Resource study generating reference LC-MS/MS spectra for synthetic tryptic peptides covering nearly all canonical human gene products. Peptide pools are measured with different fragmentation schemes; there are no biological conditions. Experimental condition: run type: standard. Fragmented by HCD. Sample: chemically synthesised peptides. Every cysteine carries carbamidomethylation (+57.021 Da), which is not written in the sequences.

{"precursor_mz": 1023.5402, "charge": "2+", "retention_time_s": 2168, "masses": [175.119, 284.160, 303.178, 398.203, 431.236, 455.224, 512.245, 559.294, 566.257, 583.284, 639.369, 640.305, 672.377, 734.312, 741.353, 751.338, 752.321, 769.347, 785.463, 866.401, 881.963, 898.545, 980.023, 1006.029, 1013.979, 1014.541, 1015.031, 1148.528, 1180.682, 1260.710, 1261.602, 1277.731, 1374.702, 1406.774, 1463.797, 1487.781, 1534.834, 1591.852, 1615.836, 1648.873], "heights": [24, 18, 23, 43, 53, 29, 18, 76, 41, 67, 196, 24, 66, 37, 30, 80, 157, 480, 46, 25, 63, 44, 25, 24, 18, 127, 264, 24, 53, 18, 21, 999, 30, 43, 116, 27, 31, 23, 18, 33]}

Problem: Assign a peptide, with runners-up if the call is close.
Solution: SPVNGGAGEPPGQLLLQQQR, 99%

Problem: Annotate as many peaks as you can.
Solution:
175.119 y1
284.160 b3
303.178 y2
398.203 b4
431.236 y3
455.224 b5
512.245 b6
559.294 y4
566.257 b7-NH3
583.284 b7
639.369 y11 2+
640.305 b8
672.377 y5
741.353 a9
751.338 b9-H2O
752.321 b9-NH3
769.347 b9
785.463 y6
866.401 b10
881.963 y17 2+
898.545 y7
980.023 y19 2+
1014.541 parent-H2O 2+
1015.031 parent-NH3 2+
1148.528 b13
1180.682 y10
1260.710 y11-NH3
1277.731 y11
1374.702 b15
1406.774 y12
1463.797 y13
1487.781 b16
1534.834 y14
1591.852 y15
1615.836 b17
1648.873 y16

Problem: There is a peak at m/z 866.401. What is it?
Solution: The peak at m/z 866.401 is b10: the first 10 residues (SPVNGGAGEP), charge 1+.

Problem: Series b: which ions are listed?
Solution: b3, b4, b5, b6, b7, b8, b9, b10, b13, b15, b16 and b17.

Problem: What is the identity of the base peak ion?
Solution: m/z 1277.731, ion y11, the last 11 residues (PPGQLLLQQQR), charge 1+.

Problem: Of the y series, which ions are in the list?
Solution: y1, y2, y3, y4, y5, y6, y7, y10, y11, y12, y13, y14, y15, y16, y17 and y19.